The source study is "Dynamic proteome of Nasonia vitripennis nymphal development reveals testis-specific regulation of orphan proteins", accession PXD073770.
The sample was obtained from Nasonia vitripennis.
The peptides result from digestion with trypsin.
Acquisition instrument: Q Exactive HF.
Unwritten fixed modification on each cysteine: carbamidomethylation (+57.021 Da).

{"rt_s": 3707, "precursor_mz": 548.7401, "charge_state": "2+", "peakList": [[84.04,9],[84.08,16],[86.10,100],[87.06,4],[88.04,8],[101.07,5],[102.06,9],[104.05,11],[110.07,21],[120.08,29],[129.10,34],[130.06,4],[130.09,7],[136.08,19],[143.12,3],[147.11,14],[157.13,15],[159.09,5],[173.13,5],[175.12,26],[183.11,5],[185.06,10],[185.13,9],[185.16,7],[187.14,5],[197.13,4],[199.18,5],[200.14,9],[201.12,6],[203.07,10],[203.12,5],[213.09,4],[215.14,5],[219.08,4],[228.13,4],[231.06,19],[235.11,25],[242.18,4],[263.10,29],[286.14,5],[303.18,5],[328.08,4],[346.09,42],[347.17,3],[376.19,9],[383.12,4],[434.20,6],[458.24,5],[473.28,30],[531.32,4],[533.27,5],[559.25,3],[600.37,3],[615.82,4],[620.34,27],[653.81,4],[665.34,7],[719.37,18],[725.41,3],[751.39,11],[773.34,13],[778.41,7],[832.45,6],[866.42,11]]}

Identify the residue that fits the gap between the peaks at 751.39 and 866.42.
The gap comes to 115.03. The residue that fits is aspartate (D), residue mass 115.03.

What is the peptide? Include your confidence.
DDDMFGLQR, secure, 99%

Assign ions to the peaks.
mz,ion
175.12,y1 +R
303.18,y2 +Q
473.28,y4 +GL
751.39,y6 +MF
866.42,y7 +D
231.06,b2 +DD
346.09,b3 +D
328.08,b3-H2O
88.04,a1
203.07,a2
84.04,Imm-Q-NH3
86.10,Imm-L/I
101.07,Imm-Q
104.05,Imm-M
120.08,Imm-F